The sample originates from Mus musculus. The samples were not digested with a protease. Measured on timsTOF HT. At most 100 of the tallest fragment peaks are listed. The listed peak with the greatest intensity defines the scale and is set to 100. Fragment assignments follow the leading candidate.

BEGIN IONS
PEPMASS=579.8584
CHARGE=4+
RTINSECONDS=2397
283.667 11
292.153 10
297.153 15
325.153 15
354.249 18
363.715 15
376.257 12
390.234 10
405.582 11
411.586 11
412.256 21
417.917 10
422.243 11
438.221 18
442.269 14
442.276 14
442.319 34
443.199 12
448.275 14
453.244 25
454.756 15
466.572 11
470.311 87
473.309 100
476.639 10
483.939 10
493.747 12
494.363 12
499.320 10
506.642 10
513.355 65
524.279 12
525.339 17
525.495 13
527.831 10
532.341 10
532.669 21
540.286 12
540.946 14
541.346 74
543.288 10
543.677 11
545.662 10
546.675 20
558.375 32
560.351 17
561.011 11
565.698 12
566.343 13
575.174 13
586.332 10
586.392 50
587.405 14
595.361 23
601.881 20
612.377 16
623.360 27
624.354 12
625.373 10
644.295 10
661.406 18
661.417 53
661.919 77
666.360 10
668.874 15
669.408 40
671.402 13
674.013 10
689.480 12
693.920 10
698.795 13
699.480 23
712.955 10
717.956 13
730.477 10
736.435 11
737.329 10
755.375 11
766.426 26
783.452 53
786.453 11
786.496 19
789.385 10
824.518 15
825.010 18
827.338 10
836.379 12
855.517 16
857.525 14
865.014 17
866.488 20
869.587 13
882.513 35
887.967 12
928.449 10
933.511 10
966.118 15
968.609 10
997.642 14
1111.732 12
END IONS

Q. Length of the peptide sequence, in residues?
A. Length: 22 residues.

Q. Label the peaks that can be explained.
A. 376.257: y3 +KKT, 473.309: y4 +P, 586.392: y5 +L, 699.480: y6 +L, 869.587: y8 +AV, 997.642: y9 +Q, 499.320: y9++, 661.417: y12++ +PNI, 717.956: y13++ +L, 824.518: y16++ +GGV, 470.311: b4, 541.346: b5 +A, 669.408: b6 +Q, 363.715: b7++ +G, 783.452: b8 +G, 882.513: b9 +V, 766.426: b8-NH3, 513.355: a5, 354.249: internal PKK, 412.256: internal IQAV, 453.244: internal PNIQ, 661.919: y12++ iso1

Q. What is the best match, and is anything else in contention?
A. RVTIAQGGVLPNIQAVLLPKKT (very strong)

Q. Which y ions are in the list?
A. y3, y4, y5, y6, y8, y9, y12, y13 and y16.

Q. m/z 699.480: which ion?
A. That's y6 at m/z 699.480, in other words the last 6 residues (LLPKKT), charge 1+.

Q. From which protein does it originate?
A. Histone H2A type 1-B (H2ac4, C0HKE1), residues 100 to 121; number of other genes with the same peptide: 7.

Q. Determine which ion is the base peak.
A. m/z 473.309 corresponds to y4, i.e. the last 4 residues (PKKT), charge 1+.